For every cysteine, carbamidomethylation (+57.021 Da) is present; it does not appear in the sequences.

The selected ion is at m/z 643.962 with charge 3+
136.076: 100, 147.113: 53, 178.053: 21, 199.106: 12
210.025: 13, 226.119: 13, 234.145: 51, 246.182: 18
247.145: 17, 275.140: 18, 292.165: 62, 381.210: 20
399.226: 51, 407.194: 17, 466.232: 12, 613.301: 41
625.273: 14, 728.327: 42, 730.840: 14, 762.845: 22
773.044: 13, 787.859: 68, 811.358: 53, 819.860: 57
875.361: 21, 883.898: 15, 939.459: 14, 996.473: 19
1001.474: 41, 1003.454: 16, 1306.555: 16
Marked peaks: 136.076 [imm. Y]; 787.859 [y(14)-CH4SO++]; 292.165 [b(2)]; 819.860 [y(14)++]; 147.113 [y(1)]; 811.358 [y(7)-CH4SO]; 234.145 [y(2)]; 728.327 [y(6)]; 613.301 [y(5)]; 762.845 [y(13)++]; 875.361 [y(7)]; 381.210 [y(3)]; 275.140 [b(2)-NH3]; 407.194 [int(FATS)]; 1003.454 [y(8)]; 1306.555 [y(11)]; 883.898 [y(15)++]; 730.840 [y(13)-CH4SO++]; 939.459 [y(8)-CH4SO]
Best match: YKNFATSN[Deamidated]KM[Oxidation]DMTFSK (65%); or YKN[Deamidated]FATSNKM[Oxidation]DMTFSK (25%)
The fragments leave the site open.
Protein: Apolipoprotein B-100 (APOB, P04114)
Position in protein: 1578-1593
Organism: Homo sapiens
Neutral mass: 1928.864 Da

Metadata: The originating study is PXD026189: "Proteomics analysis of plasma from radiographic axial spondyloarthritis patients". The sample originates from Homo sapiens. Experimental condition: material: depleted plasma; treatment: adalimumab; clinical group: axial spondyloarthritis, non-responder. Digestion: trypsin. Source instrument: Q Exactive HF.